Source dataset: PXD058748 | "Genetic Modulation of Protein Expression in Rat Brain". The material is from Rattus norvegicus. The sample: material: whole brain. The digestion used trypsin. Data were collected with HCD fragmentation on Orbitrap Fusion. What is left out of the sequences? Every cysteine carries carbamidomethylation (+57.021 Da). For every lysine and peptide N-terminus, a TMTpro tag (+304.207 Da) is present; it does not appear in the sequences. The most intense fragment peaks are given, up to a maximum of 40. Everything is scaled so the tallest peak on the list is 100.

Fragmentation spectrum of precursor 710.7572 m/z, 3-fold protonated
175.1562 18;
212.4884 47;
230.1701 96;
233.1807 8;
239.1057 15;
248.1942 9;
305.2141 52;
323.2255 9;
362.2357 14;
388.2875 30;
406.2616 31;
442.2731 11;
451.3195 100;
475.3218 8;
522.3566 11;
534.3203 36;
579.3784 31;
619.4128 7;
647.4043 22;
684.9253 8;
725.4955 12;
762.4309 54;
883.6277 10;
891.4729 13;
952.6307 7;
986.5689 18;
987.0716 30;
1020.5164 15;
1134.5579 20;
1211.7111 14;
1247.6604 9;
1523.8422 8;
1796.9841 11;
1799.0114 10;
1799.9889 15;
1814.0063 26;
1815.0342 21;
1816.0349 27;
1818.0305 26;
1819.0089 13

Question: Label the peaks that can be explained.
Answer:
ion	m/z
y1 +K	451.3195
y2 +K	883.6277
y6(2+)	684.9253
b1 +T	406.2616
b2 +Q	534.3203
b3 +L	647.4043
b4 +D	762.4309
b5 +E	891.4729
b6 +E	1020.5164
b7 +N	1134.5579
a3	619.4128
cleaved tag	305.2141

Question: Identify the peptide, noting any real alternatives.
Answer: TQLDEENLKK, very high

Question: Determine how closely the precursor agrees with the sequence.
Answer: Using the theoretical m/z of 710.7577, one obtains an error of -0.7 ppm.

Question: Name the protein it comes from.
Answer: Serine/threonine-protein kinase SIK3 (Sik3, M0RD40), residues 100 to 109.

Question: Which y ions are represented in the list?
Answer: y1, y2 and y6.